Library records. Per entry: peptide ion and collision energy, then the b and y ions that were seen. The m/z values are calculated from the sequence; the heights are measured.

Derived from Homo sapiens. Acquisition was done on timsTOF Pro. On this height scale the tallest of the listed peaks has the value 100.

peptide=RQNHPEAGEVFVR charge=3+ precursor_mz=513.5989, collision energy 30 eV
268.638 [36] "b4²⁺"
274.187 [13] "y2"
285.167 [37] "b2"
317.164 [46] "b5²⁺"
325.187 [18] "y5²⁺"
381.686 [37] "b6²⁺"
399.210 [47] "b3"
417.204 [49] "b7²⁺"
421.256 [26] "y3"
445.715 [31] "b8²⁺"
502.264 [32] "y9²⁺"
510.236 [35] "b9²⁺"
520.324 [76] "y4"
536.269 [100] "b4"
559.771 [28] "b10²⁺"
649.367 [36] "y5"
691.844 [26] "y12²⁺"
706.388 [37] "y6"
777.425 [68] "y7"
890.423 [14] "b8"
906.468 [40] "y8"
1003.521 [27] "y9"

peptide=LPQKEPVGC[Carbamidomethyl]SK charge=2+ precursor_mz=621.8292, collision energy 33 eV
234.145 [29] "y2"
394.175 [28] "y3"
451.197 [28] "y4"
467.298 [29] "b4"
550.265 [20] "y5"
596.340 [28] "b5"
647.318 [100] "y6"
693.393 [25] "b6"
776.361 [9] "y7"
792.461 [40] "b7"
904.456 [27] "y8"
1032.514 [24] "y9"

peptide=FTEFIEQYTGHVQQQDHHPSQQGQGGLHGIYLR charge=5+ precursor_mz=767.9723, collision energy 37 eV
249.123 [72] "b2"
288.203 [18] "y2"
378.166 [44] "b3"
379.719 [100] "y6²⁺"
451.266 [41] "y3"
493.283 [49] "y9²⁺"
525.234 [17] "b4"
585.823 [45] "y11²⁺"
621.372 [59] "y5"
649.852 [17] "y12²⁺"
713.881 [58] "y13²⁺"
758.431 [52] "y6"
767.361 [66] "b6"
805.924 [33] "y15²⁺"
874.453 [74] "y16²⁺"
942.982 [44] "y17²⁺"
985.558 [55] "y9"
1000.496 [20] "y18²⁺"
1058.483 [20] "b8"
1113.616 [17] "y10"
1128.554 [31] "y20²⁺"
1170.638 [52] "y11"
1242.118 [55] "y22²⁺"
1333.605 [15] "b22²⁺"

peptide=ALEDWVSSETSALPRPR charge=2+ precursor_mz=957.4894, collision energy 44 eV
429.198 [37] "b4"
525.326 [100] "y4"
638.410 [100] "y5"
714.346 [22] "b6"
801.378 [65] "b7"
897.526 [22] "y8"

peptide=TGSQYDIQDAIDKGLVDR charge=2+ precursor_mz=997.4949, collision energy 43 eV
290.146 [100] "y2"
559.320 [16] "y5"
652.257 [35] "b6"
687.415 [37] "y6"
915.526 [16] "y8"
986.563 [15] "y9"
1101.590 [20] "y10"
1229.648 [7] "y11"
1342.733 [9] "y12"

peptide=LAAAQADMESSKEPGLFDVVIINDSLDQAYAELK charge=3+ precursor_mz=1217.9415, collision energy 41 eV
256.166 [67] "b3"
260.197 [100] "y2"
327.203 [14] "b4"
389.239 [65] "y3"
455.261 [71] "b5"
460.277 [95] "y4"
526.298 [49] "b6"
623.340 [65] "y5"
694.377 [69] "y6"
743.846 [32] "b15²⁺"
772.366 [71] "b8"
796.912 [65] "y14²⁺"
800.388 [95] "b16²⁺"
822.436 [31] "y7"
846.446 [37] "y15²⁺"
901.408 [28] "b9"
931.435 [71] "b18²⁺"
937.463 [35] "y8"
980.970 [33] "b19²⁺"
988.440 [17] "b10"
1030.504 [100] "b20²⁺"
1050.547 [51] "y9"
1087.046 [33] "b21²⁺"
1137.579 [26] "y10"
1143.588 [96] "b22²⁺"
1160.607 [36] "y21²⁺"
1225.129 [72] "y22²⁺"
1252.606 [19] "y11"
1258.123 [29] "b24²⁺"
1332.610 [13] "b13"
1366.649 [28] "y12"
1479.733 [31] "y13"
1596.774 [13] "b30²⁺"
1599.768 [64] "b16"

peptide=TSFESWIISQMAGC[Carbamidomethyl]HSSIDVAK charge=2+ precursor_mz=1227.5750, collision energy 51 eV
317.218 [100] "y3"
336.155 [60] "b3"
432.245 [78] "y4"
465.198 [41] "b4"
545.329 [36] "y5"
552.230 [37] "b5"
632.361 [32] "y6"
738.309 [64] "b6"
851.393 [64] "b7"
856.452 [79] "y8"
964.477 [29] "b8"
1016.483 [40] "y9"
1051.510 [37] "b9"
1073.504 [44] "y10"
1144.542 [30] "y11"
1490.673 [33] "y14"

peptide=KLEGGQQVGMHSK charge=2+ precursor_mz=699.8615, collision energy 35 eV
371.204 [50] "y3"
371.229 [100] "b3"
502.244 [52] "y4"
559.266 [74] "y5"
658.334 [52] "y6"
741.389 [24] "b7"
786.393 [30] "y7"
1028.494 [50] "y10"
1028.519 [10] "b10"
1252.610 [21] "b12"
1270.621 [44] "y12"